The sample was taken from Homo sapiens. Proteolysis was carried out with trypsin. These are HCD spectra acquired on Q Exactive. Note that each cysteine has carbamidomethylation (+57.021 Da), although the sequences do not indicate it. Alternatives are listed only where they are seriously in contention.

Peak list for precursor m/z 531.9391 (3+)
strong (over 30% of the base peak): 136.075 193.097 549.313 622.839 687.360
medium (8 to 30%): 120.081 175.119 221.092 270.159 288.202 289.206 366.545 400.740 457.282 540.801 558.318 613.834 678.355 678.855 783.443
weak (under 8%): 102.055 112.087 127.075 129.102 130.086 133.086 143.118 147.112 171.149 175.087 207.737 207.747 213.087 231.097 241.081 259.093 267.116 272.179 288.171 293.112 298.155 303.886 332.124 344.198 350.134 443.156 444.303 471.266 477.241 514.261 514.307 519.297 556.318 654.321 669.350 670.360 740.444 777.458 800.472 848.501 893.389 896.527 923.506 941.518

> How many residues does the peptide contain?
12 residues long.

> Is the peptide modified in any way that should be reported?
Yes, the peptide carries oxidation on W5.

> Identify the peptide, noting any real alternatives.
- GYEEW(+15.99)LLNEIRR (prob. 0.90)

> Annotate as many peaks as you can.
immonium E at 102.055, immonium R-NH3 at 112.087, immonium Y at 136.075, y1 at 175.119, a2 at 193.097, b2 at 221.092, internal-EE-CO at 231.097, internal-EE-H2O at 241.081, internal-EE at 259.093, internal-YE at 293.112, b3-H2O at 332.124, y5(2+) at 344.198, b3 at 350.134, y6(2+) at 400.740, y3 at 444.303, y7(2+) at 457.282, y8-H2O(2+) at 549.313, y4-NH3 at 556.318, y8(2+) at 558.318, y9-H2O(2+) at 613.834, y9(2+) at 622.839, y5-NH3 at 670.360, y10-H2O(2+) at 678.355, y10-H2O(2+) M+1 at 678.855, y10(2+) at 687.360, y6-NH3 at 783.443, y6 at 800.472, y7-NH3 at 896.527

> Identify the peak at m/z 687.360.
For m/z 687.360, the assignment is y10(2+): the last 10 residues (EEWLLNEIRR), charge 2+.

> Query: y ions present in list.
y1, y3, y5, y6, y7, y8, y9 and y10.